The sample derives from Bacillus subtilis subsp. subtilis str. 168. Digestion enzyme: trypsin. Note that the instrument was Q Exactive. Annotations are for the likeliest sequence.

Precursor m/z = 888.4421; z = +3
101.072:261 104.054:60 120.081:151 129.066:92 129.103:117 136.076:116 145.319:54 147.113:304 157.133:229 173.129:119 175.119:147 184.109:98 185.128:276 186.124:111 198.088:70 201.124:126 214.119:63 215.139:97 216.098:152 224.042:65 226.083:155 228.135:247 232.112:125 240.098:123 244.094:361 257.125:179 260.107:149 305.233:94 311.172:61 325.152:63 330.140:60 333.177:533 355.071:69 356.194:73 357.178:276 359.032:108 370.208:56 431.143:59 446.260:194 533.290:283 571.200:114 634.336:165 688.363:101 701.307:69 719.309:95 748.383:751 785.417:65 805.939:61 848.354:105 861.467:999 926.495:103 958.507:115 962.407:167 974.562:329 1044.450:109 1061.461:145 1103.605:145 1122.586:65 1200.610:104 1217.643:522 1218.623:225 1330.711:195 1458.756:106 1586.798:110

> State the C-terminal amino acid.
K = lysine.

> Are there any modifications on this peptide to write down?
Yes, it is modified: oxidation on M3.

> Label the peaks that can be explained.
147.113: y1 | 333.177: y3 | 446.260: y4 | 533.290: y5 | 634.336: y6 | 748.383: y7 | 861.467: y8 | 974.562: y9 | 1103.605: y10 | 1217.643: y11 | 1330.711: y12 | 1458.756: y13 | 260.107: b2 | 129.103: y1-H2O | 1200.610: y11-NH3 | 785.417: y14-NH3^2 | 101.072: a1 | 232.112: a2 | 157.133: internal-AL-CO | 173.129: internal-SI-CO | 185.128: internal-AL | 186.124: internal-NV-CO | 198.088: internal-NT-H2O | 201.124: internal-SI | 214.119: internal-NV | 216.098: internal-NT | 226.083: internal-EN-H2O | 228.135: internal-VQ | 244.094: internal-EN | 257.125: internal-QQ | 356.194: internal-VQQ | 357.178: internal-LEN | 370.208: internal-QQL | 104.054: imm M

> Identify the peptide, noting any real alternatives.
{"QMM[+15.9949]GSALENVQQLNEIINTSIGEK": "90%", "QM[+15.9949]MGSALENVQQLNEIINTSIGEK": "10%"}

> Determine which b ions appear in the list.
b2.